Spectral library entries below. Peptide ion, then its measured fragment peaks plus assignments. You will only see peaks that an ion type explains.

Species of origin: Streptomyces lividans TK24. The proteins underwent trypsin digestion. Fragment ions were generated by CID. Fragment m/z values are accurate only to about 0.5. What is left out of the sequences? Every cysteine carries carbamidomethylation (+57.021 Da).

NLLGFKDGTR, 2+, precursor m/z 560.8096
175.15=2 "y1"
200.22=26 "a2"
333.29=36 "y3"
447.50=21 "y8++"
517.48=6 "a5"
576.45=21 "y5"
723.48=13 "y6"
780.50=100 "y7"
781.50=41 "y7 iso1"
788.56=23 "b7"
789.74=6 "b7 iso1"
893.63=38 "y8"
894.78=16 "y8 iso1"
Match probability: 99%

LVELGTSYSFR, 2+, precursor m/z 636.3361
185.02=15 "a2"
213.14=21 "b2"
314.33=3 "a3"
322.26=4 "y2"
342.30=35 "b3"
409.52=19 "y3 or y7++"
455.42=38 "b4"
512.39=14 "b5"
572.47=16 "y4"
573.52=4 "y4 iso1"
613.54=13 "b6"
627.59=10 "parent-H2O++"
641.42=3 "y5-H2O"
659.51=34 "y5"
660.47=5 "y5 iso1"
682.66=11 "b7-H2O"
700.58=5 "b7"
760.47=28 "y6"
761.59=11 "y6 iso1"
817.43=100 "y7"
818.38=31 "y7 iso1"
845.72=10 "b8-H2O"
912.61=8 "y8-H2O"
930.59=20 "y8"
950.56=5 "b9"
1059.56=36 "y9"
1060.56=25 "y9 iso1"
Match probability: 99%